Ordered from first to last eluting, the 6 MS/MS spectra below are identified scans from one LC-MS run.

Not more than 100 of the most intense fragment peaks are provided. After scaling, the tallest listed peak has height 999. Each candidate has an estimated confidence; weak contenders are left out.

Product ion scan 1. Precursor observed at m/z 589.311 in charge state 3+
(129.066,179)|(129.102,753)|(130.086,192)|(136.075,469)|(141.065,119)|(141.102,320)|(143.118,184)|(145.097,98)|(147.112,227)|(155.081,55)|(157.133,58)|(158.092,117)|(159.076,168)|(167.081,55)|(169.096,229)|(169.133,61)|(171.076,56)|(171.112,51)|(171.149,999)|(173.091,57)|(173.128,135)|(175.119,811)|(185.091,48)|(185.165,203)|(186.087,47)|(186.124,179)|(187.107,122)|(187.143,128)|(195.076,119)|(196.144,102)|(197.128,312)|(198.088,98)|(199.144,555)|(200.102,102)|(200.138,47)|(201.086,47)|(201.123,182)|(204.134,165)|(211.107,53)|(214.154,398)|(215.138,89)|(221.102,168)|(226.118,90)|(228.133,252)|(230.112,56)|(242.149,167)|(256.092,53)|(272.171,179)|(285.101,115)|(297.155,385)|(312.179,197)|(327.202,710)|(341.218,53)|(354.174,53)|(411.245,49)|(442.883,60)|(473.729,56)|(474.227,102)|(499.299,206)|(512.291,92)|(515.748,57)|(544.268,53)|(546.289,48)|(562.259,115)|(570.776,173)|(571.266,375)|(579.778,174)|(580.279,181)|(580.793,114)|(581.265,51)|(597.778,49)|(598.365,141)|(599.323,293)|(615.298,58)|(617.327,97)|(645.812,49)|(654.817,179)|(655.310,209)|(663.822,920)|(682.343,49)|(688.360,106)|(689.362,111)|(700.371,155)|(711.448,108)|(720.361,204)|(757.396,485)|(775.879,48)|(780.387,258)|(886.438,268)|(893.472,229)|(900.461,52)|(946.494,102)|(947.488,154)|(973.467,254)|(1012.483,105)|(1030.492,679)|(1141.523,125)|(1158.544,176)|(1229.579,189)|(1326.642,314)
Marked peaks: 141.065 is GT-H2O internal, 141.102 is PA-CO internal, 158.092 is y1-NH3, 159.076 is GT internal, 169.096 is PA internal, 171.149 is a2, 173.128 is TV-CO internal, 175.119 is y1, 186.087 is QG internal, 199.144 is b2, 200.102 is AQ internal, 200.138 is VQ-CO internal, 201.123 is TV internal, 214.154 is QL-CO internal, 228.133 is VQ internal, 242.149 is QL internal, 297.155 is PAQ internal, 312.179 is y2, 327.202 is b3, 341.218 is VQL internal, 354.174 is PAQG internal, 411.245 is y3, 512.291 is y4, 515.748 is y10++, 570.776 is y11-H2O++, 571.266 is y11-NH3++, 579.778 is y11++, 580.279 is y11++ M+1, 599.323 is y5, 615.298 is y12++, 654.817 is y13-H2O++, 655.310 is y13-NH3++, 663.822 is y13++, 700.371 is y6, 720.361 is y14++, 757.396 is y7, 775.879 is y15-NH3++, 886.438 is y8, 973.467 is y9, 1012.483 is y10-H2O, 1030.492 is y10, 1141.523 is y11-NH3, 1158.544 is y11, 1229.579 is y12, 1326.642 is y13
ID: VVQLPAQGSEGTSTVHR
How sure: 0.99
Next best: nothing close
Calculated monoisotopic mass: 1764.9119 Da | Organism: Phaeodactylum tricornutum

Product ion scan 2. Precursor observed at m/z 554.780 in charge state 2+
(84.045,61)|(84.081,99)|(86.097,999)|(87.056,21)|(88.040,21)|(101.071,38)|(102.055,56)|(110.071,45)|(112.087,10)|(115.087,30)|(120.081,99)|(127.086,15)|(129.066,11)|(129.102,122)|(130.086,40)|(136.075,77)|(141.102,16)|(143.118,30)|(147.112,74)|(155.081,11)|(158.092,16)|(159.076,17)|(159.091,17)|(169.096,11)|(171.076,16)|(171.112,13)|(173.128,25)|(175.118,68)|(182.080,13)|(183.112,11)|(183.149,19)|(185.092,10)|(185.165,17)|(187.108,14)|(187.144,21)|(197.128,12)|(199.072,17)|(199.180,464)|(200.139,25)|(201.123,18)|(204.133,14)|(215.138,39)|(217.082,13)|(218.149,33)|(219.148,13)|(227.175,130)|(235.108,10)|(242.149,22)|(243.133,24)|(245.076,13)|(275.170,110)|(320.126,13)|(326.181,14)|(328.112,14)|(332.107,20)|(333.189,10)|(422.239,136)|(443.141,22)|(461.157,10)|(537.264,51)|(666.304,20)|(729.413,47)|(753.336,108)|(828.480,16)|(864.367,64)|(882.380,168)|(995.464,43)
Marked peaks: 84.045 is imm. E-H2O, 84.081 is imm. K-NH3, 86.097 is imm. L/I, 88.040 is imm. D, 101.071 is GA-CO internal, 102.055 is imm. E, 120.081 is imm. F, 129.066 is GA internal, 129.102 is y1-H2O, 130.086 is y1-NH3, 147.112 is y1, 199.072 is ES-H2O internal, 199.180 is a2, 200.139 is y2-H2O, 201.123 is y2-NH3, 215.138 is LE-CO internal, 217.082 is ES internal, 218.149 is y2, 227.175 is b2, 243.133 is LE internal, 245.076 is ED internal, 275.170 is y3, 332.107 is SED internal, 422.239 is y4, 537.264 is y5, 666.304 is y6, 753.336 is y7, 864.367 is y8-H2O, 882.380 is y8, 995.464 is y9
ID: LLESEDFGAK
How sure: 0.99
Next best: nothing close
Calculated monoisotopic mass: 1107.5448 Da | Organism: Phaeodactylum tricornutum

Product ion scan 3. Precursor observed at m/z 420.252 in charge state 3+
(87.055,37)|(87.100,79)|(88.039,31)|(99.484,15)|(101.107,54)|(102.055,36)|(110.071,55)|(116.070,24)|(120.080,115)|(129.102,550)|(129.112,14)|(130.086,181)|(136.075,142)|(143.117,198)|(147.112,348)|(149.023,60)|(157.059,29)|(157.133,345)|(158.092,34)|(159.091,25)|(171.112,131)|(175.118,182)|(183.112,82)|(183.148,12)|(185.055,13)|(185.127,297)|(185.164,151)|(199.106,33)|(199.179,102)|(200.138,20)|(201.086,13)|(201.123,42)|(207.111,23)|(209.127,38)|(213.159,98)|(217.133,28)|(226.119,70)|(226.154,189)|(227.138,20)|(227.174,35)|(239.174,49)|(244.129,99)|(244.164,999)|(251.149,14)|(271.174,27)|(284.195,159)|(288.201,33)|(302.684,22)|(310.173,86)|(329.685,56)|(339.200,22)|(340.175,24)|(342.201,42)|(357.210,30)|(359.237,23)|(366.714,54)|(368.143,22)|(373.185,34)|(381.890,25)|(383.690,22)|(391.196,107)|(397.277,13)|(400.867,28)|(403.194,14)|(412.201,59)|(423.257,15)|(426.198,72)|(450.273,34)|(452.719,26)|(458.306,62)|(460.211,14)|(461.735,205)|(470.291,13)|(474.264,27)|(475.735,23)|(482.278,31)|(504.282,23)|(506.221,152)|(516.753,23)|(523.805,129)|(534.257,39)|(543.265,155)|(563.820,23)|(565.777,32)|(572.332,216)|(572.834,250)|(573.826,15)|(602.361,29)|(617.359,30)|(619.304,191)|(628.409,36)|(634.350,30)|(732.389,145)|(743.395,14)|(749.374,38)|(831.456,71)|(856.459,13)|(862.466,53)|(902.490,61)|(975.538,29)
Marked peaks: 88.039 is imm. D, 101.107 is imm. K, 120.080 is imm. F, 129.102 is y1-H2O, 130.086 is y1-NH3, 147.112 is y1, 157.133 is a2, 185.127 is b2, 226.154 is y2-H2O, 227.138 is y2-NH3, 244.164 is y2, 284.195 is b3, 342.201 is LLD internal, 357.210 is LDK internal, 391.196 is DKF internal, 397.277 is b4, 470.291 is LLDK internal, 504.282 is LDKF internal, 506.221 is DKFD internal, 634.350 is y5, 749.374 is y6, 862.466 is y7, 975.538 is y8
ID: LAVLLDKFDPK
How sure: 0.99
Next best: nothing close
Calculated monoisotopic mass: 1257.7333 Da | Organism: Phaeodactylum tricornutum

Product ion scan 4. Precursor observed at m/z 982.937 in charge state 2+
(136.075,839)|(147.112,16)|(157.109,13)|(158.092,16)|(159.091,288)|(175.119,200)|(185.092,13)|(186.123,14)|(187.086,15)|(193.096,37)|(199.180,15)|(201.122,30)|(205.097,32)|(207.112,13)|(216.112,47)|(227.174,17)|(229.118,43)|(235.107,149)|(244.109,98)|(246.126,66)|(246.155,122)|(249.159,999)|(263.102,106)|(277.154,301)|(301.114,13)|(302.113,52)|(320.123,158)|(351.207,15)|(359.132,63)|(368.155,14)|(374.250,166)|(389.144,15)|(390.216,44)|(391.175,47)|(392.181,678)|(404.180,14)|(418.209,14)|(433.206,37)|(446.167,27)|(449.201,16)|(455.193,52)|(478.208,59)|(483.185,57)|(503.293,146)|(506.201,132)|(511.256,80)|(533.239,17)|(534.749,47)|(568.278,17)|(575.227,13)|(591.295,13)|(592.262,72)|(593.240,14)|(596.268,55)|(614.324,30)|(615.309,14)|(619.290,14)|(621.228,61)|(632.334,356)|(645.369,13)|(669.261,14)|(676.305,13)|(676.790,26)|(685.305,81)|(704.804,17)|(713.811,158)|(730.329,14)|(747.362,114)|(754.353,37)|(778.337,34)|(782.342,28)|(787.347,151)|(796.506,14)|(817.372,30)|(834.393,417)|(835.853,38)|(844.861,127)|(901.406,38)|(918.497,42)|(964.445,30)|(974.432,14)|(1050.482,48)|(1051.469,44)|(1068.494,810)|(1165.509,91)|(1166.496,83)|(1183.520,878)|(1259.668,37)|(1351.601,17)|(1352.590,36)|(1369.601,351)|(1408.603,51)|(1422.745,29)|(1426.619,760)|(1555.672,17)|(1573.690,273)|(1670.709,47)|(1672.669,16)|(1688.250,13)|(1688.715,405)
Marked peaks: 136.075 is imm. Y, 157.109 is y1-H2O, 158.092 is y1-NH3, 159.091 is imm. W, 175.119 is y1, 201.122 is ID-CO internal, 205.097 is FG internal, 207.112 is SF-CO internal, 216.112 is GW-CO internal, 229.118 is ID internal, 235.107 is SF internal, 244.109 is GW internal, 246.155 is y2, 249.159 is a2, 263.102 is DF internal, 277.154 is b2, 302.113 is WD internal, 320.123 is DFG internal, 359.132 is GWD internal, 374.250 is y3, 389.144 is WDS internal, 391.175 is FGW internal, 392.181 is b3, 433.206 is IDFG internal, 446.167 is GWDS internal, 503.293 is y4, 506.201 is DFGW internal, 534.749 is y9++, 568.278 is a5, 592.262 is y10++, 596.268 is b5, 614.324 is y5-H2O, 615.309 is y5-NH3, 632.334 is y5, 676.790 is y11-NH3++, 685.305 is y11++, 704.804 is y12-H2O++, 713.811 is y12++, 730.329 is y6-NH3, 747.362 is y6, 754.353 is a6, 778.337 is y13-H2O++, 782.342 is b6, 787.347 is y13++, 817.372 is y7-NH3, 834.393 is y7, 835.853 is y14-H2O++, 844.861 is y14++, 901.406 is y15++, 1050.482 is y9-H2O, 1051.469 is y9-NH3, 1068.494 is y9, 1165.509 is y10-H2O, 1166.496 is y10-NH3, 1183.520 is y10, 1369.601 is y11, 1408.603 is y12-H2O, 1426.619 is y12, 1555.672 is y13-H2O, 1573.690 is y13, 1670.709 is y14-H2O, 1688.715 is y14
ID: YIDFGWDSFSDEEKAR
How sure: 0.99
Next best: nothing close
Calculated monoisotopic mass: 1963.8588 Da | Organism: Phaeodactylum tricornutum

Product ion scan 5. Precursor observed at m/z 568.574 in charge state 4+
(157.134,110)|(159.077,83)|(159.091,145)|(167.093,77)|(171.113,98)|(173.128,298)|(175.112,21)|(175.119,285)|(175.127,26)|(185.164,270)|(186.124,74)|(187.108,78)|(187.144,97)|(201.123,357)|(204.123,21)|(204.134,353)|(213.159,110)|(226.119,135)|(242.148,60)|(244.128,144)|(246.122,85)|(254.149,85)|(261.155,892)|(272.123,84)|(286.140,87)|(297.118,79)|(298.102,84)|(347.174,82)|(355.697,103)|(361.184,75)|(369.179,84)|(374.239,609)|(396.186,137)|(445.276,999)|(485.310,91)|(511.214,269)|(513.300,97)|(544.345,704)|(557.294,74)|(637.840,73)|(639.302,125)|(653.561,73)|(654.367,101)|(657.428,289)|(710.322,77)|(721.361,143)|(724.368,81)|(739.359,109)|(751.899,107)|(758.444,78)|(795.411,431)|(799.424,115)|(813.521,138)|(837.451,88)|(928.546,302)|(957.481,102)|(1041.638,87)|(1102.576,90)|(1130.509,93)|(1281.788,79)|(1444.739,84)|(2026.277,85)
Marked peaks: 171.113 is VA internal, 185.164 is VI-CO internal, 186.124 is y2-H2O, 187.108 is y2-NH3, 204.134 is y2, 213.159 is VI internal, 242.148 is ALG internal, 244.128 is y3-NH3, 261.155 is y3, 272.123 is DGV internal, 286.140 is ADV internal, 297.118 is b3-H2O, 298.102 is b3-NH3, 374.239 is y4, 396.186 is b4-H2O, 445.276 is y5, 511.214 is b5-H2O, 544.345 is y6, 639.302 is b6-H2O, 657.428 is y7, 721.361 is b13-NH3++, 739.359 is b7-NH3, 758.444 is y15++, 813.521 is y9, 928.546 is y10, 1041.638 is y11
ID: QADVDKVFAQKIDGVIVALGGK
How sure: 0.90
Next best: nothing close
Calculated monoisotopic mass: 2270.2634 Da | Organism: Phaeodactylum tricornutum

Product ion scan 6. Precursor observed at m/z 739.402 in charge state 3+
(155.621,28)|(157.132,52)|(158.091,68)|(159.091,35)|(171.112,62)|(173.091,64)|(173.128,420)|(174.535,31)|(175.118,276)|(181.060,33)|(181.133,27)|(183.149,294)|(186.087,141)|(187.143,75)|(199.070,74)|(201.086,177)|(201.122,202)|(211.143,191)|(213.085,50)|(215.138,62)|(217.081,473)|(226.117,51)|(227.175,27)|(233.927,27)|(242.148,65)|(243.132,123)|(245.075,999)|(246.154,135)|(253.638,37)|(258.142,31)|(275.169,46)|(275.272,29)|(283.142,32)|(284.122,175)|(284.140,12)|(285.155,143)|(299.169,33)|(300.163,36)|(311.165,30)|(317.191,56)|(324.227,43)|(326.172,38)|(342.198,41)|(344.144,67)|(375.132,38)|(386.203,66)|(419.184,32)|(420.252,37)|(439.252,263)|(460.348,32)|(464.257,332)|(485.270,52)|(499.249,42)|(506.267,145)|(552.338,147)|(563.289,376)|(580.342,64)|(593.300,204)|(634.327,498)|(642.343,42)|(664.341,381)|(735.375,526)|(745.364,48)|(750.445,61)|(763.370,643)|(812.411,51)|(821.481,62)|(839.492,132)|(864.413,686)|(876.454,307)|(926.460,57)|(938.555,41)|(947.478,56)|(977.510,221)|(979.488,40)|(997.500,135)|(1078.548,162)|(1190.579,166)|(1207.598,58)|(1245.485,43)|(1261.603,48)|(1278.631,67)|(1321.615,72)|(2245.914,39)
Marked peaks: 158.091 is y1-NH3, 173.128 is a2, 175.118 is y1, 201.122 is b2, 242.148 is GIA internal, 246.154 is y2, 258.142 is b3, 285.155 is VGQ internal, 300.163 is y3-NH3, 317.191 is y3, 386.203 is b4, 464.257 is y4, 485.270 is b5, 580.342 is b6-H2O, 593.300 is y5, 664.341 is y6, 735.375 is y7, 750.445 is b8-H2O, 821.481 is b9-H2O, 839.492 is b9, 864.413 is y8, 938.555 is b10, 977.510 is y9, 1078.548 is y10, 1190.579 is y11-NH3, 1207.598 is y11, 1261.603 is y12-NH3, 1278.631 is y12
ID: TVGQVLGIAVAETLEAAEFAAR
How sure: 0.99
Next best: nothing close
Calculated monoisotopic mass: 2215.1848 Da | Organism: Phaeodactylum tricornutum
Probable second peptide in the scan: DEVPILDLMENAIEAGPAYR/3 at m/z 739.37, with 245.075 is b2, 344.144 is b3, 506.267 is y4, 563.289 is y5, 634.327 is y6, 763.370 is y7, 876.454 is y8, 1321.615 is y12

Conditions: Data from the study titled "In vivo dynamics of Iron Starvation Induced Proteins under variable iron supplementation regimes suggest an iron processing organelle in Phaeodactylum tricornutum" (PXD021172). Sample organism: Phaeodactylum tricornutum. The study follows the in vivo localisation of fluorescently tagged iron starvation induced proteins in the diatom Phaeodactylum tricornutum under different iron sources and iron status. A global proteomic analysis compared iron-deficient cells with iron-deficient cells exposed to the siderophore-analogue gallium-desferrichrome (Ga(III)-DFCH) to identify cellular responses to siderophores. Sample conditions: material: cells. The peptides result from digestion with trypsin. Instrument = Q Exactive Plus.